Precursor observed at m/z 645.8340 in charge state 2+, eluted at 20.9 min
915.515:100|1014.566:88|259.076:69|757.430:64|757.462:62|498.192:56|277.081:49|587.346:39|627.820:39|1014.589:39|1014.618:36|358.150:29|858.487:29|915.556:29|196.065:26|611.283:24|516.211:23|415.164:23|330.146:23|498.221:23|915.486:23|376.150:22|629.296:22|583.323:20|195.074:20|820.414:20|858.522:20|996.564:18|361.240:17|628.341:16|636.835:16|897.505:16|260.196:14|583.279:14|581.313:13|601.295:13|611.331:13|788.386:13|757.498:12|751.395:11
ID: EM(ox)VGTIGPETIK - 0.99
Modifications: oxidation on M2 | Theoretical neutral mass: 1289.6537 Da | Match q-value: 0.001 | Protein match: Uncharacterized protein (T265_16176, A0A074YTZ2) | Protein positions: 35-46 | Species: Opisthorchis viverrini | Neutral mass: 1289.653 Da
Fragment matches: 260.196 is y2; 361.240 is y3; 587.346 is y5; 757.430 is y7; 858.487 is y8; 915.515 is y9; 1014.589 is y10; 581.313 is y11++; 277.081 is b2; 376.150 is b3; 897.505 is y9-H2O; 996.564 is y10-H2O; 259.076 is b2-H2O; 358.150 is b3-H2O; 415.164 is b4-H2O; 516.211 is b5-H2O; 629.296 is b6-H2O; 636.835 is precursor-H2O++

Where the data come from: Material from Opisthorchis viverrini was analysed. Sample details: material: 120k extracellular vesicles from adult worm excretory/secretory products; medium: RPMI 1640 with 1% glucose; extract: intravesicular cargo proteins (sonication release); fraction: gel slice 5. Proteins were proteolysed with trypsin. MS/MS acquired on TripleTOF 6600.